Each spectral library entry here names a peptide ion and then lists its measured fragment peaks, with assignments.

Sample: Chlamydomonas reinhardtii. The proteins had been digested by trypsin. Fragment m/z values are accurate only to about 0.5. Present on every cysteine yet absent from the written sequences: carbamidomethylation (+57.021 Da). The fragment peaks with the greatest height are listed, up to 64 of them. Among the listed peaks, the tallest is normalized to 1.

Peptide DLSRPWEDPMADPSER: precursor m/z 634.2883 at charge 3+
<p m="415.14" h="0.08"/>
<p m="451.86" h="1.00"/> (y8++)
<p m="452.83" h="0.12"/>
<p m="472.27" h="0.09"/> (b4)
<p m="488.29" h="0.38"/> (y4)
<p m="489.24" h="0.08"/> (y4 isotope)
<p m="491.44" h="0.09"/> (b8-H2O++)
<p m="500.42" h="0.14"/> (b8++ or y9-H2O++)
<p m="509.39" h="0.27"/> (y9++)
<p m="529.98" h="0.22"/>
<p m="547.51" h="0.06"/>
<p m="548.89" h="0.38"/> (b9++)
<p m="549.83" h="0.06"/>
<p m="556.73" h="0.10"/>
<p m="557.60" h="0.07"/>
<p m="562.59" h="0.06"/>
<p m="563.39" h="0.07"/>
<p m="567.53" h="0.06"/>
<p m="576.24" h="0.09"/>
<p m="577.03" h="0.12"/>
<p m="600.04" h="0.07"/>
<p m="603.30" h="0.35"/> (y5)
<p m="604.35" h="0.12"/> (y5 isotope)
<p m="605.36" h="0.10"/>
<p m="614.52" h="0.47"/> (b10++)
<p m="615.48" h="0.15"/>
<p m="616.48" h="0.19"/>
<p m="617.43" h="0.07"/>
<p m="622.33" h="0.13"/>
<p m="623.33" h="0.07"/>
<p m="625.15" h="0.19"/>
<p m="626.08" h="0.09"/>
<p m="640.58" h="0.08"/>
<p m="650.06" h="0.44"/> (b11++)
<p m="650.79" h="0.08"/>
<p m="674.36" h="0.37"/> (y6)
<p m="675.38" h="0.16"/> (y6 isotope)
<p m="676.38" h="0.06"/>
<p m="685.45" h="0.11"/>
<p m="686.16" h="0.09"/>
<p m="699.23" h="0.07"/>
<p m="707.57" h="0.35"/> (b12++)
<p m="708.47" h="0.08"/>
<p m="715.32" h="0.08"/> (y12++)
<p m="715.93" h="0.08"/>
<p m="737.44" h="0.07"/> (b6-H2O)
<p m="749.34" h="0.06"/>
<p m="771.47" h="0.10"/>
<p m="772.59" h="0.07"/>
<p m="774.64" h="0.12"/>
<p m="779.67" h="0.23"/>
<p m="780.53" h="0.18"/>
<p m="805.39" h="0.09"/> (y7)
<p m="837.09" h="0.48"/> (y14++)
<p m="838.04" h="0.17"/>
<p m="845.56" h="0.25"/>
<p m="846.50" h="0.07"/>
<p m="884.48" h="0.14"/> (b7)
<p m="885.46" h="0.07"/>
<p m="902.45" h="0.15"/> (y8)
<p m="903.57" h="0.06"/> (y8 isotope)
<p m="999.51" h="0.36"/> (b8)
<p m="1000.50" h="0.23"/> (b8 isotope)
<p m="1001.56" h="0.06"/>
Certainty: very high, 99%

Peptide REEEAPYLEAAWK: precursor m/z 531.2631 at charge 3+
<p m="273.11" h="0.03"/>
<p m="308.20" h="0.03"/> (b5++)
<p m="327.24" h="0.03"/>
<p m="333.23" h="0.05"/> (y2)
<p m="356.70" h="0.11"/> (b6++)
<p m="359.29" h="0.09"/> (y6++)
<p m="396.41" h="0.04"/>
<p m="404.18" h="0.05"/> (y3)
<p m="424.40" h="0.04"/>
<p m="431.93" h="0.12"/> (y7-H2O++)
<p m="438.31" h="0.07"/> (b7++)
<p m="474.08" h="0.28"/>
<p m="475.06" h="0.19"/>
<p m="476.18" h="0.05"/>
<p m="480.55" h="0.03"/>
<p m="489.43" h="1.00"/> (y8++)
<p m="490.39" h="0.08"/>
<p m="492.20" h="0.09"/>
<p m="494.89" h="0.22"/> (b8++)
<p m="495.98" h="0.05"/>
<p m="499.56" h="0.05"/>
<p m="500.64" h="0.04"/>
<p m="506.15" h="0.06"/>
<p m="513.18" h="0.18"/>
<p m="514.19" h="0.03"/>
<p m="518.99" h="0.05"/>
<p m="520.03" h="0.05"/>
<p m="521.24" h="0.04"/>
<p m="522.08" h="0.23"/>
<p m="522.87" h="0.05"/>
<p m="524.85" h="0.06"/> (y9++)
<p m="544.31" h="0.08"/> (b4)
<p m="559.32" h="0.13"/> (b9++)
<p m="569.34" h="0.12"/>
<p m="570.26" h="0.06"/>
<p m="572.39" h="0.03"/>
<p m="581.18" h="0.10"/>
<p m="593.27" h="0.04"/>
<p m="594.89" h="0.17"/> (b10++)
<p m="603.44" h="0.03"/>
<p m="604.31" h="0.15"/> (y5)
<p m="605.30" h="0.09"/>
<p m="615.28" h="0.47"/> (b5)
<p m="616.28" h="0.11"/> (b5 isotope)
<p m="617.29" h="0.03"/>
<p m="630.46" h="0.10"/> (b11++)
<p m="632.64" h="0.03"/>
<p m="644.96" h="0.06"/>
<p m="645.75" h="0.04"/>
<p m="676.32" h="0.06"/>
<p m="693.91" h="0.05"/>
<p m="702.84" h="0.04"/>
<p m="710.67" h="0.22"/>
<p m="711.70" h="0.05"/>
<p m="716.44" h="0.06"/>
<p m="717.50" h="0.18"/> (y6)
<p m="718.40" h="0.06"/>
<p m="723.53" h="0.08"/> (b12++)
<p m="789.48" h="0.04"/>
<p m="858.54" h="0.04"/>
<p m="875.43" h="0.09"/> (b7)
<p m="876.51" h="0.03"/> (b7 isotope)
<p m="880.62" h="0.05"/> (y7)
<p m="977.59" h="0.06"/> (y8)
Certainty: very high, 99%